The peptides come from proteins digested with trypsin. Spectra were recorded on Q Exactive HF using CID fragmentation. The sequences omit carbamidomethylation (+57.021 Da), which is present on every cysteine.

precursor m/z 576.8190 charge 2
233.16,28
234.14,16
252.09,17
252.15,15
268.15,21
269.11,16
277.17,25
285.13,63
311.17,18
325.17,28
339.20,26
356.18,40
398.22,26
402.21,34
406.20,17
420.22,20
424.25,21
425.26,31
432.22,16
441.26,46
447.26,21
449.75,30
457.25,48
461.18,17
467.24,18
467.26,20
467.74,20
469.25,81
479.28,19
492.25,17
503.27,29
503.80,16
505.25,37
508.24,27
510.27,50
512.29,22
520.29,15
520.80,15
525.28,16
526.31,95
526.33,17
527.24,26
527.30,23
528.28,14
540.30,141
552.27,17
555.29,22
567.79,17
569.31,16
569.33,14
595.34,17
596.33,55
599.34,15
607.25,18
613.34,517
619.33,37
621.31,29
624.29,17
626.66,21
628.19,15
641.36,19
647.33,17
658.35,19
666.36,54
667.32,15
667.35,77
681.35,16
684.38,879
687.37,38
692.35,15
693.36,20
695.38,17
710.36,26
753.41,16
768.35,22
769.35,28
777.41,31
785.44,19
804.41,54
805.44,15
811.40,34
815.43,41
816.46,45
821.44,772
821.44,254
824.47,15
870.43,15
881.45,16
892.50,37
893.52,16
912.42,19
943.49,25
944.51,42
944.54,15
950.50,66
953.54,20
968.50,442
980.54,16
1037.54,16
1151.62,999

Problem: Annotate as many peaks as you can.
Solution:
425.26,y3 +LHR
526.31,y4 +T
613.34,y5 +S
684.38,y6 +A
821.44,y7 +H
968.50,y8 +F
469.25,b4
540.30,b5 +A
595.34,y5-18
667.35,y6-17
804.41,y7-17
950.50,y8-18
710.36,b7-18
441.26,a4
398.22,int(LFH)

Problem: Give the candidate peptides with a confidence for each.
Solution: ALFHASTLHR
Confidence: 0.99

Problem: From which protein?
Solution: Eukaryotic translation initiation factor 3 subunit A (Eif3a, P23116), residues 289 to 298.

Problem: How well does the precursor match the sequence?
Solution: The calculated m/z comes out at 576.8173, for an error of +3.0 ppm.